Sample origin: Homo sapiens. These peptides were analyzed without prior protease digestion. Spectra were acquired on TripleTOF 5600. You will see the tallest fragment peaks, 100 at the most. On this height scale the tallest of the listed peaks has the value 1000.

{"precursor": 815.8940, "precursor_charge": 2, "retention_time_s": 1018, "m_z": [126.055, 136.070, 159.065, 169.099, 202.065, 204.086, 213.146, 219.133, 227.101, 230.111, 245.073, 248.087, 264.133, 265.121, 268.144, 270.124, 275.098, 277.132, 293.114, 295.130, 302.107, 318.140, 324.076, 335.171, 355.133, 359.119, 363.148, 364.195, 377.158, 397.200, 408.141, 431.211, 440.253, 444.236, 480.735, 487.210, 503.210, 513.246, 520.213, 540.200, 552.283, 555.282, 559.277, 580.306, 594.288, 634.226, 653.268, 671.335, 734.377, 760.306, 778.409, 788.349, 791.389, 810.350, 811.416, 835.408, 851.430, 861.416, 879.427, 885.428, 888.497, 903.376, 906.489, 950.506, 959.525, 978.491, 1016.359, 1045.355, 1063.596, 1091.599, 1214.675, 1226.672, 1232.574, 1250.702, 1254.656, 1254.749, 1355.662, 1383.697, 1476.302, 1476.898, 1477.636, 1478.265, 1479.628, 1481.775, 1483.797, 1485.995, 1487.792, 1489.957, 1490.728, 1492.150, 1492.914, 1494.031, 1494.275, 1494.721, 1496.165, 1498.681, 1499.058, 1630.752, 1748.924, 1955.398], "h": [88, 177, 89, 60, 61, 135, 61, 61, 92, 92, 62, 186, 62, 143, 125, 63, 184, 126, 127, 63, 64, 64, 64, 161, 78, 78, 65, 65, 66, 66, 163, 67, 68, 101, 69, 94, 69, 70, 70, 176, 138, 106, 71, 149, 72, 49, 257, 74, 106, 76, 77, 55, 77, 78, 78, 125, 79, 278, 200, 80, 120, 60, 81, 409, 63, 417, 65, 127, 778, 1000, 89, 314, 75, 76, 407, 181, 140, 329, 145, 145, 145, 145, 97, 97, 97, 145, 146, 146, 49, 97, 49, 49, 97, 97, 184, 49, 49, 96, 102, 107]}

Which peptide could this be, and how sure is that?
(-17.03)-QRPGSAPTTVIYEDN - very high

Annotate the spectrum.
| m/z | ion |
|---|---|
| 248.087 | y2 |
| 268.144 | b2 |
| 359.119 | y3-H2O |
| 408.141 | int(YED) |
| 431.211 | b9-H2O++ |
| 480.735 | b10-H2O++ |
| 540.200 | y4 |
| 580.306 | b6 |
| 653.268 | y5 |
| 778.409 | b8 |
| 835.408 | y7-H2O |
| 851.430 | a9 |
| 861.416 | b9-H2O |
| 879.427 | b9 |
| 950.506 | a10 |
| 978.491 | b10 |
| 1063.596 | a11 |
| 1091.599 | b11 |
| 1226.672 | a12 |
| 1254.656 | b12 |
| 1383.697 | b13 |
| 1498.681 | b14 |

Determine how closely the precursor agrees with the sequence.
The theoretical m/z is 815.8890, which gives an error of +6.1 ppm.

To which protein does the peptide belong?
Immunoglobulin lambda variable 6-57 (IGLV6-57, P01721), residues 58 to 72.